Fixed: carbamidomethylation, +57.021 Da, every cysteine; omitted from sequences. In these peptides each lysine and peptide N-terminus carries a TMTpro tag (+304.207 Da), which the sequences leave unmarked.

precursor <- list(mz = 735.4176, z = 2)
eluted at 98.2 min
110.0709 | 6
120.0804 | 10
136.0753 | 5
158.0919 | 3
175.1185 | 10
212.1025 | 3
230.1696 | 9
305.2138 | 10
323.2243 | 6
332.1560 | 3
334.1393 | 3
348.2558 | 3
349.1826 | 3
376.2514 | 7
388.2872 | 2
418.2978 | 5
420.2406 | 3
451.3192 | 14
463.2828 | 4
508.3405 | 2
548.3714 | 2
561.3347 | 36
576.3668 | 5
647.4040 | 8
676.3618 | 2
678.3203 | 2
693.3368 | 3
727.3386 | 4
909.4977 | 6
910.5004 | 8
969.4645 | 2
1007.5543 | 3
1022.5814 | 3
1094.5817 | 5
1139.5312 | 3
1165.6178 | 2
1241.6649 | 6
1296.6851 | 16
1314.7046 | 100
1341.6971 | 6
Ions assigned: 175.1185 is y1 +R; 349.1826 is y3 +SS; 561.3347 is y5 +LV; 676.3618 is y6 +D; 1007.5543 is y9 +LAF; 1094.5817 is y10 +S; 376.2514 is b1 +A; 463.2828 is b2 +S; 576.3668 is b3 +L; 647.4040 is b4 +A; 909.4977 is b6 +FD; 1022.5814 is b7 +L; 158.0919 is y1-NH3; 332.1560 is y3-NH3; 348.2558 is a1; 548.3714 is a3; 334.1393 is internal-AFD; 120.0804 is Imm-F; 305.2138 is whole tag
Proposed sequence: ASLAFDLVSSR
ID confidence: very high, 99%
Runners-up: -
Modified residues: only the fixed ones | Matched intensity: 38% | Backbone bonds with an ion: 9 of 10 | Source protein: Transmembrane anterior posterior transformation protein 1 (Tapt1, Q4VBD2) | Location: 373-383 | Organism: Mus musculus | Residues the ladder does not order: none

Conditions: The sample was sourced from Mus musculus. The sample: material: chondrocytes; extract: total protein (unenriched); fraction: 01. The protein sample was treated with trypsin for digestion. The experiment used Orbitrap Fusion Lumos as its mass spectrometer.